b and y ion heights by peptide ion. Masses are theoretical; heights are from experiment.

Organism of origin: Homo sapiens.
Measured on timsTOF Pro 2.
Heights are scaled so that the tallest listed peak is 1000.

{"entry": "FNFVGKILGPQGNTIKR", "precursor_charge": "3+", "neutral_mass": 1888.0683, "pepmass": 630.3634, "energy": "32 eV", "data": [[262.119,811,"b2"],[303.214,491,"y2"],[409.187,267,"b3"],[416.298,422,"y3"],[457.264,974,"y8 2+"],[485.775,819,"y9 2+"],[517.346,431,"y4"],[542.317,474,"y10 2+"],[598.859,328,"y11 2+"],[631.389,354,"y5"],[662.907,198,"y12 2+"],[688.410,1000,"y6"],[691.417,448,"y13 2+"],[740.952,396,"y14 2+"],[806.456,345,"b7"],[814.486,396,"y15 2+"],[816.469,440,"y7"],[871.507,431,"y16 2+"],[913.521,879,"y8"],[919.540,517,"b8"],[970.543,793,"y9"],[976.561,190,"b9"],[1083.627,871,"y10"],[1196.711,190,"y11"],[1381.827,172,"y13"]]}

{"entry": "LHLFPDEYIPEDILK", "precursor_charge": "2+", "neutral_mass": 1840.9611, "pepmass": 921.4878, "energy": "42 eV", "data": [[251.150,116,"b2"],[364.234,748,"b3"],[373.281,495,"y3"],[488.308,326,"y4"],[511.303,1000,"b4"],[714.403,337,"y6"],[827.487,379,"y7"],[852.425,137,"b7"],[1119.593,284,"y9"],[1128.572,589,"b9"],[1331.673,263,"y11"],[1354.668,274,"b11"],[1478.741,326,"y12"],[1591.825,105,"y13"]]}

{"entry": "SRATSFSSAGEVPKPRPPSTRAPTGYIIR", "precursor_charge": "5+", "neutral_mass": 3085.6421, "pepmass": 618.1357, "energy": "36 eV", "data": [[315.178,984,"b3"],[369.182,387,"b7 2+"],[503.257,1000,"b5"],[650.326,452,"b6"],[666.375,613,"y12 2+"],[737.358,903,"b7"],[819.472,177,"y7"],[890.509,161,"y8"],[952.448,161,"b10"],[1331.743,161,"y12"]]}

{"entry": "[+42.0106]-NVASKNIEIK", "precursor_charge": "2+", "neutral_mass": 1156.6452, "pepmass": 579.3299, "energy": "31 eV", "data": [[256.129,538,"b2"],[327.166,150,"b3"],[389.239,625,"y3"],[414.198,312,"b4"],[502.324,1000,"y4"],[656.336,562,"b6"],[831.493,475,"y7"],[902.531,987,"y8"]]}

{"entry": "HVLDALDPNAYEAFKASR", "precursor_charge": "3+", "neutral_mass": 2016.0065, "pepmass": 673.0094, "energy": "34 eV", "data": [[237.135,383,"b2"],[304.679,486,"y5 2+"],[325.187,645,"b6 2+"],[333.188,430,"y3"],[340.198,402,"y6 2+"],[350.219,393,"b3"],[382.701,187,"b7 2+"],[404.719,122,"y7 2+"],[431.227,486,"b8 2+"],[461.283,215,"y4"],[465.246,215,"b4"],[486.251,467,"y8 2+"],[488.248,477,"b9 2+"],[521.769,336,"y9 2+"],[523.767,533,"b10 2+"],[536.283,589,"b5"],[578.791,224,"y10 2+"],[605.299,467,"b11 2+"],[608.352,439,"y5"],[627.317,962,"y11 2+"],[649.367,346,"b6"],[679.389,813,"y6"],[684.831,533,"y12 2+"],[764.394,785,"b7"],[808.431,953,"y7"],[834.405,262,"y15 2+"],[861.446,93,"b8"],[890.947,1000,"y16 2+"],[971.495,551,"y8"],[975.489,234,"b9"],[1042.532,477,"y9"],[1046.526,523,"b10"],[1156.575,411,"y10"],[1253.627,187,"y11"],[1338.632,93,"b12"],[1368.654,290,"y12"]]}

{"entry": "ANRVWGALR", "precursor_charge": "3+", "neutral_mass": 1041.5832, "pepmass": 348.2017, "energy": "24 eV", "data": [[288.203,922,"y2"],[342.188,766,"b3"],[416.262,938,"y4"],[429.259,1000,"y7 2+"],[486.280,859,"y8 2+"],[602.341,156,"y5"],[701.409,328,"y6"]]}

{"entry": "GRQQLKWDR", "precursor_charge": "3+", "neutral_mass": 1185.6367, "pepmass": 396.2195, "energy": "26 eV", "data": [[290.146,269,"y2"],[342.188,419,"b3"],[359.206,462,"y5 2+"],[470.247,413,"b4"],[476.225,1000,"y3"],[583.331,131,"b5"],[604.320,244,"y4"]]}